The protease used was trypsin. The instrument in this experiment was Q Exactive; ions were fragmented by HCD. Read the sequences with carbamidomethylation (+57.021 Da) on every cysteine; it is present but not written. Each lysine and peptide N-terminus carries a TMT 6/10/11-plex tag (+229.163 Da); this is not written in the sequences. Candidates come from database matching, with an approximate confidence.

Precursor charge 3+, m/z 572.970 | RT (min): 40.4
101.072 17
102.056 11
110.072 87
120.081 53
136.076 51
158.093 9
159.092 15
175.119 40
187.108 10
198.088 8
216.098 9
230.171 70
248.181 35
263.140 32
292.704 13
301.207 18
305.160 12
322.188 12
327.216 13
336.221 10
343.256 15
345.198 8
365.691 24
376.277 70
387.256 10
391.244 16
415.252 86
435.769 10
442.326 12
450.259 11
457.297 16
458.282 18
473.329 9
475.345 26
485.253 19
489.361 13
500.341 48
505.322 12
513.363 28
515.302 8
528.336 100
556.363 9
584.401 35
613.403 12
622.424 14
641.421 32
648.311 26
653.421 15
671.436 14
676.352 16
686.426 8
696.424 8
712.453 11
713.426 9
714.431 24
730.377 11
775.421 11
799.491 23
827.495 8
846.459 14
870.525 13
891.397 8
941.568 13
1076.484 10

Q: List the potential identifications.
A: ANLLANNEYYFR, confident

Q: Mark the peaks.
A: 102.056 -> E immonium, 120.081 -> F immonium, 136.076 -> Y immonium, 158.093 -> y1-NH3, 175.119 -> y1, 230.171 -> tag ion, 301.207 -> b1, 305.160 -> y2-NH3, 322.188 -> y2, 387.256 -> a2, 415.252 -> b2, 485.253 -> y3, 500.341 -> a3, 528.336 -> b3, 641.421 -> b4, 648.311 -> y4, 712.453 -> b5, 891.397 -> y6, 1076.484 -> y8

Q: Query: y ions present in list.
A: y1, y2, y3, y4, y6 and y8.

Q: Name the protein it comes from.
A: Titin (TTN, Q8WZ42), residues 18989 to 19000.

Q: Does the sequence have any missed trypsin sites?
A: None present.

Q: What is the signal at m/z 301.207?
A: At m/z 301.207: b1, corresponding to the first residue (A), charge 1+.